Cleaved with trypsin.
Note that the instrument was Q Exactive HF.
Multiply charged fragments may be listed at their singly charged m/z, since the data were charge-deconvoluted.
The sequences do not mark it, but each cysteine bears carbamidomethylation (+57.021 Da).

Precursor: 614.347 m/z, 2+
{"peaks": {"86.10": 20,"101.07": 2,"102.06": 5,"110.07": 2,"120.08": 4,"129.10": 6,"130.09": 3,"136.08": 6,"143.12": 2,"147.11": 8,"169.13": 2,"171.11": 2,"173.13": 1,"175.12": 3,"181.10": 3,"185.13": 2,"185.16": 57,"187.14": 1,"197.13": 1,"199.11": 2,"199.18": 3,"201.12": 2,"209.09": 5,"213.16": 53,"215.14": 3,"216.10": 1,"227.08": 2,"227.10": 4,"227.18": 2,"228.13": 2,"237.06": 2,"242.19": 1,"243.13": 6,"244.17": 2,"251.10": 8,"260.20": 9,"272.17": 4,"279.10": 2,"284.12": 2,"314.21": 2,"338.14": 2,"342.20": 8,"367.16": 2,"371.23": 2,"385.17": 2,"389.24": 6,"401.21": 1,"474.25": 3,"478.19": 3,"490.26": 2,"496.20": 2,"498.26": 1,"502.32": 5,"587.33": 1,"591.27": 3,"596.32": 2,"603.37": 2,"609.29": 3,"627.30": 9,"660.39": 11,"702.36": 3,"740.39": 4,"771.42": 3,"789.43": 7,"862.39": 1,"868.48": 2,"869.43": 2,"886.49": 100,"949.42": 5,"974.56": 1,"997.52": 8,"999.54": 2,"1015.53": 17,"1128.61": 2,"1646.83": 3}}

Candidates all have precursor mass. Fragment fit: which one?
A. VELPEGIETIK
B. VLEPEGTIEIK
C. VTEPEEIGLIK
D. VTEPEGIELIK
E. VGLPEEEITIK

Select B (VLEPEGTIEIK). Matching the b and y ions to the spectrum gives 8 for A, 12 for B, 4 for C, 5 for D and 4 for E.

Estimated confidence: 99%
Ions assigned:
147.11 y1
260.20 y2
389.24 y3
502.32 y4
603.37 y5
660.39 y6
789.43 y7
886.49 y8
1015.53 y9
1128.61 y10
213.16 b2
342.20 b3
129.10 y1-H2O
130.09 y1-NH3
242.19 y2-H2O
371.23 y3-H2O
771.42 y7-H2O
868.48 y8-H2O
997.52 y9-H2O
185.16 a2
314.21 a3
187.14 int TI-CO
197.13 int TI-H2O
199.11 int EP-CO
209.09 int EP-H2O
215.14 int TI
227.10 int EP
243.13 int LE
284.12 int PEG
385.17 int PEGT
401.21 int EGTI
498.26 int PEGTI
627.30 int PEGTIE
86.10 imm. L/I
102.06 imm. E